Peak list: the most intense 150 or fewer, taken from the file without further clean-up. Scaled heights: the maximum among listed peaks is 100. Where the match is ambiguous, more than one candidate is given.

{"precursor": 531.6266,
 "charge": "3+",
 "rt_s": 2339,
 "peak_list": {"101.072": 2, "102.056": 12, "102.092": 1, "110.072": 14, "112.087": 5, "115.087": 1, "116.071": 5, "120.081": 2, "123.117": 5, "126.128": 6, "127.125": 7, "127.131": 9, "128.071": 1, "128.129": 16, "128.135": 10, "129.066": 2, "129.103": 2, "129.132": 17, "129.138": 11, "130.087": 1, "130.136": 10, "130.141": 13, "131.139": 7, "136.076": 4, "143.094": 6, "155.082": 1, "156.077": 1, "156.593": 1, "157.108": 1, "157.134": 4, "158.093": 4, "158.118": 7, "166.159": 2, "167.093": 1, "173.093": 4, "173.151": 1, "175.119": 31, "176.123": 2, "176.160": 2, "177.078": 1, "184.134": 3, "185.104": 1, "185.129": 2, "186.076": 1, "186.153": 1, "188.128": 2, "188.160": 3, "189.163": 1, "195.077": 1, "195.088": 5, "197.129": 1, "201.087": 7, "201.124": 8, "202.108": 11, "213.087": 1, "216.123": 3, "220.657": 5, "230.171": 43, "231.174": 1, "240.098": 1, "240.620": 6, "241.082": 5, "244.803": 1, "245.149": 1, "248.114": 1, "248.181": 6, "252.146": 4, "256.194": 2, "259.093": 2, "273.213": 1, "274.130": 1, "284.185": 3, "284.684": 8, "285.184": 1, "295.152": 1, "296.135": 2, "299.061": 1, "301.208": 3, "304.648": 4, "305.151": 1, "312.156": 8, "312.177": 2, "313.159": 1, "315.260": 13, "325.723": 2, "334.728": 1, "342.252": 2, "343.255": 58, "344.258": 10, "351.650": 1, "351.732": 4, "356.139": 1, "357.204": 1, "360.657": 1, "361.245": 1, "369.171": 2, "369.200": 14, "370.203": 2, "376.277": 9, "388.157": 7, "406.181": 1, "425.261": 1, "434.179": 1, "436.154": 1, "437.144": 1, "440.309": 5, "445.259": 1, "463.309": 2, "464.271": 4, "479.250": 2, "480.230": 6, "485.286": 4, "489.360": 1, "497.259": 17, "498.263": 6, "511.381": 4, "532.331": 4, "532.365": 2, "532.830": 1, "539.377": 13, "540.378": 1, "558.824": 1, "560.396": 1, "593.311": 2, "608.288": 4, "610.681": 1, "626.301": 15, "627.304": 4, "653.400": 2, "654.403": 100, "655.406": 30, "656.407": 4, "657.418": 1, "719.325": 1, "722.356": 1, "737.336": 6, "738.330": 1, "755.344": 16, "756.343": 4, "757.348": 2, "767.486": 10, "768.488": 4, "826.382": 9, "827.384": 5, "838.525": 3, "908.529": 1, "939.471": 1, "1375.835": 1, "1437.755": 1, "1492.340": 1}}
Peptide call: (tmt)-LPVDLAEEQGHR (99%)
Molecular formula: C66[13C]4H114N19[15N]O22
Monoisotopic mass: 1591.8521 Da
Mass error: +3.7 ppm
Intensity explained: 77%
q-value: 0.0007
Neutral mass: 1591.858 Da
Matched peaks:
101.072: imm(Q)
102.056: imm(E)
110.072: imm(H)
112.087: imm(R-NH3)
126.128: reporter ion
127.125: reporter ion
127.131: reporter ion
128.129: reporter ion
128.135: reporter ion
129.132: reporter ion
129.138: reporter ion
130.136: reporter ion
130.141: reporter ion
131.139: reporter ion
156.593: y2 2+
157.108: y1-H2O
157.134: internal LA-CO
158.093: y1-NH3
167.093: internal GH-CO
173.093: internal AE-CO
175.119: y1
176.123: y1 isotope
185.104: y3 2+
185.129: internal LA
195.088: internal GH
197.129: internal PV
201.087: internal AE
230.171: intact tag
231.174: intact tag isotope
240.620: y4-NH3 2+
241.082: internal EE-H2O
259.093: internal EE
295.152: y2-NH3
304.648: y5-H2O 2+
305.151: y5-H2O 2+ isotope
312.156: internal PVD
312.177: y2
313.159: internal PVD isotope
315.260: a1
343.255: b1
344.258: b1 isotope
369.171: y6-H2O 2+
369.200: y3
370.203: y3 isotope
440.309: b2
479.250: y4-H2O
480.230: y4-NH3
497.259: y4
498.263: y4 isotope
511.381: a3
539.377: b3
540.378: b3 isotope
608.288: y5-H2O
626.301: y5
627.304: y5 isotope
654.403: b4
655.406: b4 isotope
656.407: b4 2nd isotope
737.336: y6-H2O
755.344: y6
756.343: y6 isotope
757.348: y6 2nd isotope
767.486: b5
768.488: b5 isotope
826.382: y7
827.384: y7 isotope
838.525: b6
939.471: y8

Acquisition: The sample originates from Mus musculus. Experimental condition: strain: C57BL/6 background; material: tibialis anterior muscle; health: mixed: healthy and Duchenne muscular dystrophy models; time: 16 weeks of age; multiplexed genotypes: wild type, mdx, mdx52 (3 mice each); fraction: IEF fraction 63. Proteolysis was carried out with trypsin. The instrument was Q Exactive, and the fragmentation method was HCD.